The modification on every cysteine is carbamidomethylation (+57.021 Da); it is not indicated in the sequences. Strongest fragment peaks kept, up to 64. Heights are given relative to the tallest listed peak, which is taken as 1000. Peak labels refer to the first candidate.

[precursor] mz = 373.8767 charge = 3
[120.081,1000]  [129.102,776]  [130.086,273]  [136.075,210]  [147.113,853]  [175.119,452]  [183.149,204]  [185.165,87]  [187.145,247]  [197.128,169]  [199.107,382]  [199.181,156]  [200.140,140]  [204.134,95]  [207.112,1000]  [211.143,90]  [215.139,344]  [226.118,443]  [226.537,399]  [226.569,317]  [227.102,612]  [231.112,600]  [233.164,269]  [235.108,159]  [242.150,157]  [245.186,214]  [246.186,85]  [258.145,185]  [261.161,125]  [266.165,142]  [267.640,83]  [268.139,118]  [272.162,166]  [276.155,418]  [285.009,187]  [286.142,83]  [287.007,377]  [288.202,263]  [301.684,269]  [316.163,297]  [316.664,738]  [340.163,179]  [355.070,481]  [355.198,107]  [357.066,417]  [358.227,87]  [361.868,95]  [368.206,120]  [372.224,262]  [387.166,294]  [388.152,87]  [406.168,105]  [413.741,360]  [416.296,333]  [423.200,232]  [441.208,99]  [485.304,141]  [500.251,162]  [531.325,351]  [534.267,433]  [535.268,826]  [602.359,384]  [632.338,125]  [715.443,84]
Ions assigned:
y1 +R: 175.119
y2 +I: 288.202
y3 +K: 416.296
y4 +D: 531.325
y4^2: 266.165
y5 +A: 602.359
y5^2: 301.684
y6 +L: 715.443
y6^2: 358.227
y3-17^2: 200.140
y7-18^2: 413.741
b3-18: 387.166
b3-17: 388.152
b4-18: 500.251
immonium F: 120.081
Sequence: QFELADKIR, very strong, 99%
PTMs: none
Chemical formula: C50H82N14O15
Theoretical neutral mass: 1118.6084 Da
Mass error: -0.1 ppm
Bonds covered: 6 of 8
Source protein: Cysteine--tRNA ligase (cysS, A0ABX5QPI2)
Location: 441-449
Organism: Fervidobacterium changbaicum

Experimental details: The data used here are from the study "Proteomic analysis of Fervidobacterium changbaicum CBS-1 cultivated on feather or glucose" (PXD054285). The sample was obtained from Fervidobacterium changbaicum. Comparative shotgun proteomics of the thermophilic bacterium Fervidobacterium changbaicum CBS-1 grown anaerobically on chicken feather or glucose as sole carbon source. Cellular proteome and exoproteome were analysed to find enzymes involved in feather keratin degradation. Recorded for this sample: strain: CBS-1; genome: CP026721. The proteins had been digested by trypsin. Spectra were acquired on Orbitrap Exploris 480.